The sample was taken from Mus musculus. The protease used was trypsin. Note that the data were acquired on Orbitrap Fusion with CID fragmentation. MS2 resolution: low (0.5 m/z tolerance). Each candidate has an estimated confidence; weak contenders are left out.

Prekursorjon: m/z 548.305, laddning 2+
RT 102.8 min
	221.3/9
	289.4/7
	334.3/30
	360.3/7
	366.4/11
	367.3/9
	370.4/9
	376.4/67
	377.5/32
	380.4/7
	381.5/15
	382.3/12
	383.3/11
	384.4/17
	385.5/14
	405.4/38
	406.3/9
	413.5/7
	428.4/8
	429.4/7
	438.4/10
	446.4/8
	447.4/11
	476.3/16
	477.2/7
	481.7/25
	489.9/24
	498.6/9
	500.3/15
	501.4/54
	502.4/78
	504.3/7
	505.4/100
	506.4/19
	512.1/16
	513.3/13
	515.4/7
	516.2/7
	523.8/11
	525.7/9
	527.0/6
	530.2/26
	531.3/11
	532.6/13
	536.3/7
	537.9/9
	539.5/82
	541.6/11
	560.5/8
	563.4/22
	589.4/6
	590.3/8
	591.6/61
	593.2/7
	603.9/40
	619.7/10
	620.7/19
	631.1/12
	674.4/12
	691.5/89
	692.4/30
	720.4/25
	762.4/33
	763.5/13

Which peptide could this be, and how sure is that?
YGLAWEK[+229.1629]
Probability correct: 0.90

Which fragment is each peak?
y1 376.4
y2 505.4
y3 691.5
y4 762.4
y5^2+ 438.4
b2 221.3
b3 334.3
b4 405.4
b5 591.6
b6 720.4
prec-H2O^2+ 539.5
b4 M+1 406.3
y2 M+1 506.4
y3 M+1 692.4
y4 M+1 763.5

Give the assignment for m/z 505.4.
Peak m/z 505.4 -> y2: the last 2 residues (EK), charge 1+.

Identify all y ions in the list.
y1, y2, y3, y4 and y5.

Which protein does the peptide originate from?
Delta(14)-sterol reductase LBR (Lbr, Q3U9G9), residues 606 to 612; it is shared, with other genes numbering 1.